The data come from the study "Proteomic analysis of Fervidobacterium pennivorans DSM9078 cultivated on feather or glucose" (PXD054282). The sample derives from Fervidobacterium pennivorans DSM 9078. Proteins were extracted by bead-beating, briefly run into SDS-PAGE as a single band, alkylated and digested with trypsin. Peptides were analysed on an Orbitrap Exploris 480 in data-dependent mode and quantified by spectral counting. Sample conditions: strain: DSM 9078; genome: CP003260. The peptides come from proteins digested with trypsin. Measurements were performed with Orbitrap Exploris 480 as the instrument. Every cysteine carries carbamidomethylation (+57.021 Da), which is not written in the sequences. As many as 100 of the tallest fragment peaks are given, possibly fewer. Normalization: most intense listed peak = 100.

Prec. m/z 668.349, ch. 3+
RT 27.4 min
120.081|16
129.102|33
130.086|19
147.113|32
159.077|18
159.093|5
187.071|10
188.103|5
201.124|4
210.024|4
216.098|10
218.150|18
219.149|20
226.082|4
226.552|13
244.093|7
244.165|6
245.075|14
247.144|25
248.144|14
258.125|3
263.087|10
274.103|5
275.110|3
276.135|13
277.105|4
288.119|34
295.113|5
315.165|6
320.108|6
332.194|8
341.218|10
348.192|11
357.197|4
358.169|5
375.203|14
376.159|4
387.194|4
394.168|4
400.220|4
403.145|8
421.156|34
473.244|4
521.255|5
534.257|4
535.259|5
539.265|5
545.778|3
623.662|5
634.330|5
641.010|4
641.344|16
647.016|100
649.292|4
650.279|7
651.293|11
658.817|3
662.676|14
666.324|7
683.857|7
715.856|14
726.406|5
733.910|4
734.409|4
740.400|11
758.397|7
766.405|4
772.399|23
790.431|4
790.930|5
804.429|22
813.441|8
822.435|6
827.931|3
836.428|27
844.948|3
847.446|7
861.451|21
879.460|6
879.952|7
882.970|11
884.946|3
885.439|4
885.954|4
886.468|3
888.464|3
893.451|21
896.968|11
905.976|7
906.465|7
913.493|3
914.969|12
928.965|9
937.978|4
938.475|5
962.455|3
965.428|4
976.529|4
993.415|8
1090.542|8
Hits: {"NTTRPM(ox)LSREEVLQNAK": "99%"}
Intensity explained: 36%
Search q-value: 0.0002
Protein match: Tyrosine--tRNA ligase (tyrS, H9UEM8)
Residues: 90-106
Protein's organism: Fervidobacterium pennivorans
Precursor neutral mass: 2002.025 Da
Marked peaks:
129.102 → y1-H2O
130.086 → y1-NH3
147.113 → y1
188.103 → a2
201.124 → y2-NH3
216.098 → b2
218.150 → y2
315.165 → y3-NH3
332.194 → y3
341.218 → internal VLQ
473.244 → b4
647.016 → prec-CH4SO³⁺
662.676 → prec-NH3³⁺
666.324 → b11²⁺
715.856 → b12²⁺
772.399 → b13²⁺
836.428 → b14²⁺
885.954 → y15-NH3²⁺
893.451 → b15²⁺
928.965 → b16²⁺